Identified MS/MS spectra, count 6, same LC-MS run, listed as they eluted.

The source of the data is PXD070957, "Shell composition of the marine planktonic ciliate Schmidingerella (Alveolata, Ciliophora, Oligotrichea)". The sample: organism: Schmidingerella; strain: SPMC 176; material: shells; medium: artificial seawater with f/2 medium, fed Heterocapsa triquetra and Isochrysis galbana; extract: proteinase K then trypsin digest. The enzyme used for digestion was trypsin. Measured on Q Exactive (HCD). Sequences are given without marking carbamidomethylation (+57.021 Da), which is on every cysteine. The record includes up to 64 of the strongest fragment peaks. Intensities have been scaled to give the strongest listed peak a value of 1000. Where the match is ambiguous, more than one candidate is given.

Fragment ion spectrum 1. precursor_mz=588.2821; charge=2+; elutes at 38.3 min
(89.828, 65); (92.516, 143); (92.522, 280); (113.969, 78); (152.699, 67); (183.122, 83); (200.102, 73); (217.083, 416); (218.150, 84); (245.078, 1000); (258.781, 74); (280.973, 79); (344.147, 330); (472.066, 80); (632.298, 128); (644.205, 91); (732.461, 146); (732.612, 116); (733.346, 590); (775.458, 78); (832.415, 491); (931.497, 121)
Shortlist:
1. DEVVVQEDSR (0.90)
Modifications: none
Bonds covered: 3 of 9
Order taken from the database: D1-E2, V5-R10
Explained peaks: 217.083 is a2 | 245.078 is b2 | 344.147 is b3 | 733.346 is y6 | 832.415 is y7 | 931.497 is y8

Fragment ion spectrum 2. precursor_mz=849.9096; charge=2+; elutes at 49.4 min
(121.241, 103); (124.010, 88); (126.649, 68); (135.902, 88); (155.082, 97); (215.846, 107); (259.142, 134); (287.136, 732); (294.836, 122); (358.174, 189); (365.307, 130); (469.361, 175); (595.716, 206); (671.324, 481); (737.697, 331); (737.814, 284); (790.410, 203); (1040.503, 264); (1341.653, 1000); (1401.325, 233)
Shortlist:
1. TGQAPGFSYTDANKNK (0.90)
Modifications: none
Bonds covered: 4 of 15
Order taken from the database: T1-Q3, P5-F7, S8-Y9, T10-K16
Explained peaks: 155.082 is internal-PG | 259.142 is a3 | 287.136 is b3 | 358.174 is b4 | 671.324 is y12^2 | 790.410 is y7 | 1040.503 is y9 | 1341.653 is y12

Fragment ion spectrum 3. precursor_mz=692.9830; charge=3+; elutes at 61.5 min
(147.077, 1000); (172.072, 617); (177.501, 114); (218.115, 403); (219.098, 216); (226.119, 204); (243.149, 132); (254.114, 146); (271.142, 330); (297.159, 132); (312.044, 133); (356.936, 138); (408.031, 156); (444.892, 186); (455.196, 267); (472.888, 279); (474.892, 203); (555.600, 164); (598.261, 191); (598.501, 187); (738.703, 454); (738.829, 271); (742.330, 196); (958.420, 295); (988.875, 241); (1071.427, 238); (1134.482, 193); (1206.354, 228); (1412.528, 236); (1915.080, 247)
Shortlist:
1. GNVAGDSKNDPPMEAAGFTAQ (0.90)
Modifications: none
Bonds covered: 6 of 20
Order taken from the database: G1-N2, A4-D10, P11-A15, A16-T19
Explained peaks: 147.077 is y1 | 172.072 is b2 | 218.115 is y2 | 243.149 is a3 | 254.114 is b3-NH3 | 271.142 is b3 | 455.196 is internal-PPME | 742.330 is b15^2 | 958.420 is b10

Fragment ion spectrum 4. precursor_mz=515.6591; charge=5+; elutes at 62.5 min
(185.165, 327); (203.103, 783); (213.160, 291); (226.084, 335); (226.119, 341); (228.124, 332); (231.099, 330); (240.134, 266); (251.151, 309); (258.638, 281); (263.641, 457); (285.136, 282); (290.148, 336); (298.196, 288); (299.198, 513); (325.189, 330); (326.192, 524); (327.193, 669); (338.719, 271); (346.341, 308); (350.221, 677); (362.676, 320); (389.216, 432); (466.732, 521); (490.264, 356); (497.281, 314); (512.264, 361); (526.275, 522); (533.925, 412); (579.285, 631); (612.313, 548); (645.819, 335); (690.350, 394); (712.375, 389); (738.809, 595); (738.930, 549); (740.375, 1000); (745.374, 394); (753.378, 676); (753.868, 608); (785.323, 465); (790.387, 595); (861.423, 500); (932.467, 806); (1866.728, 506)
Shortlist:
1. VLHFDQVTENTTEKAATYHVDR (0.99)
Modifications: none
Bonds covered: 14 of 21
Order taken from the database: V1-L2, T8-E9, N10-T11, T12-K14, T17-Y18, D21-R22
Explained peaks: 185.165 is a2 | 203.103 is internal-TT | 213.160 is b2 | 231.099 is internal-TE | 251.151 is internal-LH | 263.641 is y4^2 | 285.136 is internal-HF | 290.148 is y2 | 350.221 is b3 | 389.216 is y3 | 466.732 is y8^2 | 497.281 is b4 | 526.275 is y4 | 579.285 is y15^3 | 612.313 is b5 | 645.819 is y11^2 | 712.375 is a6 | 740.375 is b6 | 753.378 is y13^2 | 790.387 is y6 | 861.423 is y7 | 932.467 is y8

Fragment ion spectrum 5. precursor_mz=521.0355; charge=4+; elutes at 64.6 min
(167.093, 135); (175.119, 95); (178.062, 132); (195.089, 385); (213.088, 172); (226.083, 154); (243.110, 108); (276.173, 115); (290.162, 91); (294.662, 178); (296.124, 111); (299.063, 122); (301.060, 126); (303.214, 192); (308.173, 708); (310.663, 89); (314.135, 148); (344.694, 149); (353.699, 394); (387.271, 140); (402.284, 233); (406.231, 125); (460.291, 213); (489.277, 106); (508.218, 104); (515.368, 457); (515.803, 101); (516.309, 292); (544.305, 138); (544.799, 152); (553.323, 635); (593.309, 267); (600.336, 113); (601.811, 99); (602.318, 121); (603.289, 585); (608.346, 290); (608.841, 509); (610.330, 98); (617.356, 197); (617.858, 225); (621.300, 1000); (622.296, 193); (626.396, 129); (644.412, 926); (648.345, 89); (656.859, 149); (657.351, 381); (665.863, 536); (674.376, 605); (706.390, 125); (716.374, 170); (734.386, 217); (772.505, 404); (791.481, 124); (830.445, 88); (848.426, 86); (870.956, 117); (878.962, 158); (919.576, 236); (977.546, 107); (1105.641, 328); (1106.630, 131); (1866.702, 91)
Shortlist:
1. LGHPDTLNQGEFKELVRK (0.99)
Modifications: none
Bonds covered: 11 of 17
Order taken from the database: L1-H3, P4-T6, G10-E11, R17-K18
Explained peaks: 167.093 is internal-GH-CO | 195.089 is internal-GH | 213.088 is internal-PD | 243.110 is internal-NQ | 276.173 is internal-FK | 290.162 is b3-H2O | 296.124 is internal-PDT-H2O | 303.214 is y2 | 308.173 is b3 | 314.135 is internal-PDT | 402.284 is y3 | 460.291 is y7^2 | 515.368 is y4 | 515.803 is y8-H2O^2 | 553.323 is y9^2 | 593.309 is a6 | 603.289 is b6-H2O | 608.346 is y10-H2O^2 | 608.841 is y10-NH3^2 | 617.356 is y10^2 | 617.858 is y10^2 iso1 | 621.300 is b6 | 626.396 is y5-H2O | 644.412 is y5 | 665.863 is y11-NH3^2 | 674.376 is y11^2 | 706.390 is a7 | 716.374 is b7-H2O | 734.386 is b7 | 772.505 is y6 | 830.445 is y14-NH3^2 | 848.426 is b8 | 878.962 is y15-NH3^2 | 919.576 is y7 | 1105.641 is y9

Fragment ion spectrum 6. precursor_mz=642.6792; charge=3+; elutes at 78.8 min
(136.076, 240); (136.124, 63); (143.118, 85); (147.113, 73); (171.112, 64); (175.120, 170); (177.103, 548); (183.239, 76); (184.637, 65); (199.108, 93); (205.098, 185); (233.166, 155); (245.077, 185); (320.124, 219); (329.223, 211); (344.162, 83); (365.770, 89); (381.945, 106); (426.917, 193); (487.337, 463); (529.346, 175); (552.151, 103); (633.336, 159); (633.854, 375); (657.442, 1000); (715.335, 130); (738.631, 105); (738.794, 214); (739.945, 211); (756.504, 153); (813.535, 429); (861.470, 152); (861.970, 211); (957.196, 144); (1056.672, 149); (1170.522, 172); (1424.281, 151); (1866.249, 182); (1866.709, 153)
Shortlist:
1. GFDEYMKELGVGIALRK (0.90)
Modifications: none
Bonds covered: 7 of 16
Order taken from the database: G1-F2, E4-L9, G12-I13, A14-R16
Explained peaks: 136.076 is Y immonium | 143.118 is internal-LG-CO | 147.113 is y1 | 171.112 is internal-LG | 177.103 is a2 | 205.098 is b2 | 245.077 is internal-DE | 320.124 is b3 | 329.223 is y6^2 | 487.337 is y4 | 657.442 is y6 | 756.504 is y7 | 813.535 is y8 | 861.470 is y15^2 | 861.970 is y15^2 iso1 | 1170.522 is b10